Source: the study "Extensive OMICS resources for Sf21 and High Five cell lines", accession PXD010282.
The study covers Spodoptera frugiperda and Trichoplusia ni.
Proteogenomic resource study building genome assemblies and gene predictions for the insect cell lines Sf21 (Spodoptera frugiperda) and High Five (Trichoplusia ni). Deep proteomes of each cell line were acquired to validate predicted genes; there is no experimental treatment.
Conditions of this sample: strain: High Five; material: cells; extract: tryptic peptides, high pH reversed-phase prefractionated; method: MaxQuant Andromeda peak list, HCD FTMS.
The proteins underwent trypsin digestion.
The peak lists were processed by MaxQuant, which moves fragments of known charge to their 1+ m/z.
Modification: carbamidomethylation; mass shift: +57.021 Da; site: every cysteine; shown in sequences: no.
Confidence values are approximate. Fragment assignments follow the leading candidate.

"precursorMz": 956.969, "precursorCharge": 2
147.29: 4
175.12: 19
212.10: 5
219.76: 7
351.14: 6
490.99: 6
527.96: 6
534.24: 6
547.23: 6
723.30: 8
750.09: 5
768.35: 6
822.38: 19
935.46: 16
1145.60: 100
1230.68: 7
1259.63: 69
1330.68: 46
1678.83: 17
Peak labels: y(1) +R (175.12), y(6) (723.30), y(7) +V (822.38), y(8) +I (935.46), y(10) +PI (1145.60), y(11) +N (1259.63), y(12) +A (1330.68), y(15) +PNH (1678.83), y(4)-H2O (547.23), int. PN (212.10), int. PNHAN (534.24)
Call: FSPNHANPIIVSAGW(+31.99)DR
ID confidence: strong, 85%
Also possible: another sequence or form (very weak, 15%)
Intensity explained: 87%; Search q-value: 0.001; Organism: Spodoptera frugiperda; Precursor neutral mass: 1911.923 Da